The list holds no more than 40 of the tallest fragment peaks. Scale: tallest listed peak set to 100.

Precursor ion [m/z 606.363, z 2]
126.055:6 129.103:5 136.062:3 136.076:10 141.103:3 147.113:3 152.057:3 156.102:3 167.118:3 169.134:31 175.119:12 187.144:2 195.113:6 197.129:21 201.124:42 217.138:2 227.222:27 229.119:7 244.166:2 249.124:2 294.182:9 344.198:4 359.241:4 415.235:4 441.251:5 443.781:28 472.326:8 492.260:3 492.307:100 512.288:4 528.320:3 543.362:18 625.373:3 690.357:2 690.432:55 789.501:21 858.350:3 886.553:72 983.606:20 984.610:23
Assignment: DIPPVFAIIAR (0.50) or DLPPVFAIIAR (0.50)
Mass alone cannot separate the I and L versions.
Assignments (top candidate):
126.055 6 unknown
129.103 5 unknown
136.062 3 unknown
136.076 10 unknown
141.103 3 unknown
147.113 3 unknown
152.057 3 unknown
156.102 3 unknown
167.118 3 int(PP-CO)
169.134 31 int(PV-CO)
175.119 12 y1
187.144 2 unknown
195.113 6 int(PP)
197.129 21 int(PV)
201.124 42 a2
217.138 2 unknown
227.222 27 unknown
229.119 7 b2
244.166 2 unknown
249.124 2 unknown
294.182 9 int(PPV)
344.198 4 int(PVF)
359.241 4 y3
415.235 4 int(PVFA)
441.251 5 int(PPVF)
443.781 28 y8++
472.326 8 y4
492.260 3 unknown
492.307 100 y9++
512.288 4 int(PPVFA)
528.320 3 int(PVFAI)
543.362 18 y5
625.373 3 int(PPVFAI)
690.357 2 unknown
690.432 55 y6
789.501 21 y7
858.350 3 unknown
886.553 72 y8
983.606 20 y9
984.610 23 y9 iso1

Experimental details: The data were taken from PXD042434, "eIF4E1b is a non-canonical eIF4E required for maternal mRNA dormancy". Species of origin: Danio rerio. The peptides come from proteins digested with trypsin. Method used for fragmentation: HCD.